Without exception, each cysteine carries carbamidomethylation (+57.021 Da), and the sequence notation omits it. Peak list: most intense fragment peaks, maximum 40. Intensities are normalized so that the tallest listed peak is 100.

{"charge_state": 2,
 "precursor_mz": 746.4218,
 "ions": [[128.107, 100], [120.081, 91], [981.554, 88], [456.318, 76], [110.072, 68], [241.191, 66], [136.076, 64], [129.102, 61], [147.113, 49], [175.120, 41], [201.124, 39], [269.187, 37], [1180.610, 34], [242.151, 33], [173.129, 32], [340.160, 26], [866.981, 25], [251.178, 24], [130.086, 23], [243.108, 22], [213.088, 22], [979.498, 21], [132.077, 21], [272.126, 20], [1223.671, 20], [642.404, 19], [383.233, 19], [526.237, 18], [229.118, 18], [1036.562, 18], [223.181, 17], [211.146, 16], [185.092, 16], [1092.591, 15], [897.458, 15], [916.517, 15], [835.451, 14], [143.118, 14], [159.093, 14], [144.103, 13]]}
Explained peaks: 147.11 is y1, 456.32 is y4, 642.40 is y5, 981.55 is y8, 1223.67 is y10, 269.19 is b2, 383.23 is b3, 129.10 is y1-H2O, 130.09 is y1-NH3, 1092.59 is y9-NH3, 251.18 is b2-H2O, 128.11 is a1, 241.19 is a2, 211.15 is int PL, 243.11 is int NQ, 159.09 is Imm-W
Ranking: {"[+42.0106]-LLNQPNQWPLVK": 0.80, "something else": 0.20}
Observed mass: 1490.829 Da

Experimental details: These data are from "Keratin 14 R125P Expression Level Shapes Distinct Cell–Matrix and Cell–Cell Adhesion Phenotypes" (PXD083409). The specimen is from Homo sapiens. Sample details: material: integrin adhesion complexes from keratinocytes; time: 72 h culture; extract: DTBP-crosslinked integrin adhesion complex isolation, in-gel trypsin digestion. Digestion was done with trypsin. The instrument was Q Exactive HF.